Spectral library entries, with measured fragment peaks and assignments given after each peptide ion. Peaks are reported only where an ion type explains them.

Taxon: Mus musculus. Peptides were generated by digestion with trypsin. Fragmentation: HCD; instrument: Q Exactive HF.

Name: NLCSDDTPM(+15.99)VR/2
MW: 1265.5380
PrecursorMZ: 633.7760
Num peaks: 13
88.040 4 D immonium
200.139 100 a2
211.108 5 b2-NH3
228.135 37 b2
331.144 6 b3
518.278 6 y4
555.326 5 y5-CH4SO
619.324 7 y5
734.352 6 y6
872.412 14 y8-CH4SO
936.403 15 y8
975.419 27 y9-CH4SO
1039.420 24 y9
Match probability: 98%